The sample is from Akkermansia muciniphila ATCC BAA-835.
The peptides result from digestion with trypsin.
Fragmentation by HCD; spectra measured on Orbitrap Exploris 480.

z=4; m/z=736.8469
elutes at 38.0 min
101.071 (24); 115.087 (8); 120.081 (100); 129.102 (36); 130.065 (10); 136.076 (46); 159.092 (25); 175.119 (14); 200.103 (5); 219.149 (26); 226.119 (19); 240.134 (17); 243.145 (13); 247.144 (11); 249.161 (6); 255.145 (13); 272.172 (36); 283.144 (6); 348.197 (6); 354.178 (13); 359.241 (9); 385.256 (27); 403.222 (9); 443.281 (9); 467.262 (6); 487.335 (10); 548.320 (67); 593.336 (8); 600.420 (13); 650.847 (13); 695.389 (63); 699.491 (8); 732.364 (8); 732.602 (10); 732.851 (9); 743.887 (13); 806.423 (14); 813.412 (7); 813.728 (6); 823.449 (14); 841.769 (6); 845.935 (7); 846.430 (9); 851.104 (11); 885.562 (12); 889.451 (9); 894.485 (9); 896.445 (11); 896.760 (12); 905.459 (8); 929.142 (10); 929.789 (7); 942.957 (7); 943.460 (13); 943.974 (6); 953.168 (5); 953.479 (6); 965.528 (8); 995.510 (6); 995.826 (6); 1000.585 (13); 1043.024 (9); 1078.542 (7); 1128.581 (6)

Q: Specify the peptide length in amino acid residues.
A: Number of residues: 25.

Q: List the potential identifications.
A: EKVENEHDWSGFWDNADGEVLKLAR - 0.90

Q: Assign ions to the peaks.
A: 175.119 -> y1 | 359.241 -> y3 | 487.335 -> y4 | 600.420 -> y5 | 699.491 -> y6 | 885.562 -> y8 | 443.281 -> y8(2+) | 1000.585 -> y9 | 593.336 -> y11(2+) | 650.847 -> y12(2+) | 743.887 -> y13(2+) | 845.935 -> y15(2+) | 889.451 -> y16(2+) | 240.134 -> b2-18 | 732.602 -> precursor-17(4+) | 120.081 -> imm F | 159.092 -> imm W | 732.851 -> precursor-17(4+) 13C
Likely interfering peptide: FVNKGWNESELNRFYKAPQQLYAAQFYIPR/5 at m/z 736.38, with 247.144 -> b2 | 272.172 -> y2 | 385.256 -> y3 | 548.320 -> y4 | 695.389 -> y5 | 823.449 -> y6 | 846.430 -> b7 | 894.485 -> y7 | 965.528 -> y8 | 1128.581 -> y9